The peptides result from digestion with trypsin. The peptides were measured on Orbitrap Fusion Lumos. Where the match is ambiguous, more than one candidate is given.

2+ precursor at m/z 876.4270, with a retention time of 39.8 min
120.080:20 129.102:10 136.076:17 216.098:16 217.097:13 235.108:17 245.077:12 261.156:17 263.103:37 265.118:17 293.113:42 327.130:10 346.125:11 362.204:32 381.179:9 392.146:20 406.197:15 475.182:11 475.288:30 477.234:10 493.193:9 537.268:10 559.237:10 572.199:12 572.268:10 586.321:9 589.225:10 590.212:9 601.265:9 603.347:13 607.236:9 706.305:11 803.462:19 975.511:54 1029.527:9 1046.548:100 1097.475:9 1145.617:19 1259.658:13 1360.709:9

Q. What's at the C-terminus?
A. That is lysine (K).

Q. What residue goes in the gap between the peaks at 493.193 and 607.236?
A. The match is asparagine (N): gap 114.043, residue mass 114.043.

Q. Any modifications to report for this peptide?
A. No modifications to list.

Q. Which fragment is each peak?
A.
m/z 120.08: imm. F
m/z 129.10: y1-H2O
m/z 216.10: TN internal
m/z 235.11: a2
m/z 245.08: DE internal
m/z 261.16: y2
m/z 263.10: b2
m/z 346.13: DET internal
m/z 362.20: y3
m/z 392.15: b3
m/z 475.18: b4-H2O
m/z 475.29: y4
m/z 493.19: b4
m/z 586.32: y5-NH3
m/z 589.23: b5-H2O
m/z 590.21: b5-NH3
m/z 603.35: y5
m/z 607.24: b5
m/z 706.31: b6
m/z 803.46: y7
m/z 975.51: y9
m/z 1029.53: y10-NH3
m/z 1046.55: y10
m/z 1145.62: y11
m/z 1259.66: y12
m/z 1360.71: y13

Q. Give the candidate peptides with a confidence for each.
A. FDETNVAGDSLQLTNK (confidence 99%)

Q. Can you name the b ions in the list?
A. b2, b3, b4, b5 and b6.

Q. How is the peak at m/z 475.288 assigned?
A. m/z 475.288, ion y4, the last 4 residues (LTNK), charge 1+.

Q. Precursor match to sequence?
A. The deviation from the calculated m/z of 876.4260 is +1.2 ppm.

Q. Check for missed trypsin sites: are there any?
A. Zero missed sites.